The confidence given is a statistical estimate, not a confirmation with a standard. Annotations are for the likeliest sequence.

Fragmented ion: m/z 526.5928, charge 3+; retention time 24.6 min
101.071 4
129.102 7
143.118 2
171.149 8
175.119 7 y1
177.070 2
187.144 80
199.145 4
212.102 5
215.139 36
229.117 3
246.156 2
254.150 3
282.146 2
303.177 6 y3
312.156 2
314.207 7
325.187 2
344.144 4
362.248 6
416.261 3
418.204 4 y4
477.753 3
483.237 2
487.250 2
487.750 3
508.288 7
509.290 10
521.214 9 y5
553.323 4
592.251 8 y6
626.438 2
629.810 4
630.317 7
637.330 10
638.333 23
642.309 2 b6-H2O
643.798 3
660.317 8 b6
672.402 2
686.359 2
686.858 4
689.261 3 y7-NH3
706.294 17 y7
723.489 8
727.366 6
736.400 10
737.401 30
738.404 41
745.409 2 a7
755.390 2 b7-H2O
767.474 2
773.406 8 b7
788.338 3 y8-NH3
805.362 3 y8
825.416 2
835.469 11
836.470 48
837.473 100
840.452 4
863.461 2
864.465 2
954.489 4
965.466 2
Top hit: SKDVTEIVNACDAGR
Confidence in the match: fairly confident
PTMs: none; Molecular formula: C63H108N20O25S; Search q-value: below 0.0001
Looks chimeric with: TIVVEYVAR (2+), giving 215.14 [b2], 246.16 [y2], 314.21 [b3], 508.29 [y4], 637.33 [y5], 736.40 [y6], 835.47 [y7]

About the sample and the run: Source organism: Akkermansia muciniphila ATCC BAA-835. Digestion: trypsin. Mass spectrometer: Orbitrap Exploris 480. Fragmentation method: HCD.